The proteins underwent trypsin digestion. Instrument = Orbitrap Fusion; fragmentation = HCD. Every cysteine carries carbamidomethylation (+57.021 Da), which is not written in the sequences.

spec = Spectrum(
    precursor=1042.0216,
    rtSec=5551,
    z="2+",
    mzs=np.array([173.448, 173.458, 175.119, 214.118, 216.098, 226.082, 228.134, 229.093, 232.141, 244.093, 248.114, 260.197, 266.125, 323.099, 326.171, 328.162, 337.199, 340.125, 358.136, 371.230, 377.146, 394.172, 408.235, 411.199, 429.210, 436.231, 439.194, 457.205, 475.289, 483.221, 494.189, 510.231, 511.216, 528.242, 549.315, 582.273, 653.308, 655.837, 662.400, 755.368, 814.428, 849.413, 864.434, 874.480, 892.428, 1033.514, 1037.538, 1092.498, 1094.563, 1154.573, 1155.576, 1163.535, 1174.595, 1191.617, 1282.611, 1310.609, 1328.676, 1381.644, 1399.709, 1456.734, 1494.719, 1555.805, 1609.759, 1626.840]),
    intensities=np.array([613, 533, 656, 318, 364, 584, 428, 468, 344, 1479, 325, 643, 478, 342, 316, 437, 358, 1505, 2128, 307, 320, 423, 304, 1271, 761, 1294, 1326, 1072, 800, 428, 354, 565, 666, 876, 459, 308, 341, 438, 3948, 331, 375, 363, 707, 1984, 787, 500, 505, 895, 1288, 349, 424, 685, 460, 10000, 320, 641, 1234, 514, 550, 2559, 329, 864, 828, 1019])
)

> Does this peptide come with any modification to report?
No reportable modification.

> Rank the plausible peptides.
{"ENNVAVGAHPGYPDLLGFGR": "99%"}

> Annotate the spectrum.
- 175.119: y1
- 214.118: internal-NV
- 216.098: a2
- 226.082: b2-18
- 228.134: internal-AVG
- 229.093: internal-NN
- 232.141: y2
- 244.093: b2
- 266.125: internal-GAH
- 326.171: internal-PDL
- 328.162: internal-NNV
- 340.125: b3-18
- 358.136: b3
- 429.210: a4
- 436.231: y4
- 439.194: b4-18
- 457.205: b4
- 510.231: b5-18
- 511.216: b5-17
- 528.242: b5
- 549.315: y5
- 655.837: y12-18^2+
- 662.400: y6
- 755.368: b8
- 864.434: a9
- 874.480: y8
- 892.428: b9
- 1033.514: prec-17^2+
- 1037.538: y9
- 1094.563: y10
- 1174.595: y11-17
- 1191.617: y11
- 1328.676: y12
- 1399.709: y13
- 1456.734: y14
- 1555.805: y15
- 1626.840: y16

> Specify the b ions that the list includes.
b2, b3, b4, b5, b8 and b9.

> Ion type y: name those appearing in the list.
y1, y2, y4, y5, y6, y8, y9, y10, y11, y12, y13, y14, y15 and y16.

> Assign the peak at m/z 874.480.
m/z 874.480 is due to y8, that is, the last 8 residues (PDLLGFGR), charge 1+.

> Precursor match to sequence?
m/z (calc) = 1042.0214; error = +0.2 ppm.